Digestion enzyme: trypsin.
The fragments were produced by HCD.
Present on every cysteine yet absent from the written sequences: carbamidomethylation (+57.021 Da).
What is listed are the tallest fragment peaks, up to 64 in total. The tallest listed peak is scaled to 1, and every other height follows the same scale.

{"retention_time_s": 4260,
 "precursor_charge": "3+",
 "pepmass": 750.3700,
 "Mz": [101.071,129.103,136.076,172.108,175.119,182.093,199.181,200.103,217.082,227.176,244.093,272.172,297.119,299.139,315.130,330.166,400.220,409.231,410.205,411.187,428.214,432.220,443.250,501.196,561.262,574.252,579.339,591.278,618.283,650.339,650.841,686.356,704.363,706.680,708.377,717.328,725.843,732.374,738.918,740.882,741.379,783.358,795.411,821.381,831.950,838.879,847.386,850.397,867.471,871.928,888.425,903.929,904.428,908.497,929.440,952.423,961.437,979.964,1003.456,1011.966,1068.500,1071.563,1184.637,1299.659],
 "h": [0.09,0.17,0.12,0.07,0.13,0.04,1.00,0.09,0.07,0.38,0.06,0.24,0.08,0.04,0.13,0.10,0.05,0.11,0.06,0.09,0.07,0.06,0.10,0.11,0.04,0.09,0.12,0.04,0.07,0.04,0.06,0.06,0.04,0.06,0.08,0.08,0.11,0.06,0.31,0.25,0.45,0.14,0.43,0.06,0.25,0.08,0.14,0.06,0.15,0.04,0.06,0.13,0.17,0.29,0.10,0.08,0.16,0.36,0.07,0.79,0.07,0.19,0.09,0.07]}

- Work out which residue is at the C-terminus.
  Arginine, symbol R.

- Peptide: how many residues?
  It contains 18 residues.

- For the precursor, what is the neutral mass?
  The neutral mass is 2248.088 Da, from (m/z − 1.00728) × 3.

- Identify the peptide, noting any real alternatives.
  LITDLQDQNQKMM(+15.99)LEQER (95%)

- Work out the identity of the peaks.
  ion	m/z
Q immonium	101.071
y1	175.119
a2	199.181
b2	227.176
int. ITD	330.166
y3	432.220
b4	443.250
y4	561.262
y11-NH3²⁺	717.328
y11²⁺	725.843
y12²⁺	783.358
y6	821.381
y13-NH3²⁺	838.879
y13²⁺	847.386
y14-CH4SO²⁺	871.928
y7-CH4SO	888.425
y14²⁺	903.929
y14²⁺ isotope	904.428
y15-CH4SO²⁺	929.440
y7	952.423
y15²⁺	961.437
y16-CH4SO²⁺	979.964
y16-NH3²⁺	1003.456
y16²⁺	1011.966
y17²⁺	1068.500